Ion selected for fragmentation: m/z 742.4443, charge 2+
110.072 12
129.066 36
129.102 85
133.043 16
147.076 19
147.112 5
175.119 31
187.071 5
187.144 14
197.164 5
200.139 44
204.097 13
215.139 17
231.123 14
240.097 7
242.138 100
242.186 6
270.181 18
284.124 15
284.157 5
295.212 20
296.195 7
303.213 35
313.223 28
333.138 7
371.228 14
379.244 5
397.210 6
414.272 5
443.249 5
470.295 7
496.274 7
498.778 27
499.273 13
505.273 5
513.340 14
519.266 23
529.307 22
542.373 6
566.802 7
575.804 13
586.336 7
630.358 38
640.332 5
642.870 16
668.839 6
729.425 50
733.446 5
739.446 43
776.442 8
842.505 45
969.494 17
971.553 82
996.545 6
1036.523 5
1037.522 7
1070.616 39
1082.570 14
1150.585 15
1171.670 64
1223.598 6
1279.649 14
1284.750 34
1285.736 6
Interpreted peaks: 175.119 (y1); 187.144 (LT-28 internal); 200.139 (b2); 215.139 (LT internal); 242.186 (KL internal); 295.212 (b3-18); 296.195 (b3-17); 303.213 (y2); 313.223 (b3); 414.272 (b4); 443.249 (LTVE internal); 513.340 (b5); 529.307 (y4); 586.336 (y10^2+); 630.358 (y5); 642.870 (y11^2+); 729.425 (y6); 733.446 (parent-18^2+); 842.505 (y7); 971.553 (y8); 1070.616 (y9); 1171.670 (y10); 1284.750 (y11)
Leading candidate: AKLTVEIVTPEKR (0.99)
Chemical formula: C66H118N18O20
Calculated monoisotopic mass: 1482.8770 Da
Share of listed intensity explained: 49%
Cleavages seen: 10 of 12
From protein: ATP synthase epsilon chain (atpC, Q1CX38)
Protein positions: 2-14
Organism: Myxococcus xanthus

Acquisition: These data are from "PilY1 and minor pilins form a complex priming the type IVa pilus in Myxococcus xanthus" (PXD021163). The origin of the sample is Myxococcus xanthus DK 1622. Sample conditions: strain: DK1622 derivative. The digesting enzyme was trypsin. Measurements were performed with Q Exactive as the instrument.